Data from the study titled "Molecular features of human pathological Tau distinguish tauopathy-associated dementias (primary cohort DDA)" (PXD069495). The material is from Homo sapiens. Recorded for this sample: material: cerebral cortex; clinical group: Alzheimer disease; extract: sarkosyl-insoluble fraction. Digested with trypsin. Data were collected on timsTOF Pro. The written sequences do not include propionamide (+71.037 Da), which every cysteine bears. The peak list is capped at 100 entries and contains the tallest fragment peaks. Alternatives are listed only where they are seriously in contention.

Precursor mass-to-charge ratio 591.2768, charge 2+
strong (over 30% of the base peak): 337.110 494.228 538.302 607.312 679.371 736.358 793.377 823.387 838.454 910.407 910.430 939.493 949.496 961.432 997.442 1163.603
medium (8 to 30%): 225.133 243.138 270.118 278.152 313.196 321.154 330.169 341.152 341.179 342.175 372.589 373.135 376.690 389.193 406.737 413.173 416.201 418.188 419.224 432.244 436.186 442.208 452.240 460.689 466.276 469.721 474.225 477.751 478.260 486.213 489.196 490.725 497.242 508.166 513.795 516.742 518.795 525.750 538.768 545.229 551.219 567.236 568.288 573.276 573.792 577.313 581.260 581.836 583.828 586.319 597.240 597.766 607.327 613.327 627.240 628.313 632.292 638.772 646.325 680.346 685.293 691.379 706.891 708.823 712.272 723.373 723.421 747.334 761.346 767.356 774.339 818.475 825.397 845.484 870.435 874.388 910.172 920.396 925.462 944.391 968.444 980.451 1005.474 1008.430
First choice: [Acetyl]-AASSSEISEMK
Est. probability: 99%
Not ruled out: none close
Chemical formula: C47H80N12O21S
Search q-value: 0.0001
Precursor neutral mass: 1180.539 Da
Order not shown by the fragments: A1-A2, S8-E9, M10-K11
Fragment matches:
278.15 → y2
494.23 → y4
607.31 → y5
736.36 → y6
823.39 → y7
910.41 → y8
997.44 → y9
490.73 → y9-NH3²⁺
525.75 → y10-H2O²⁺
341.15 → b4-H2O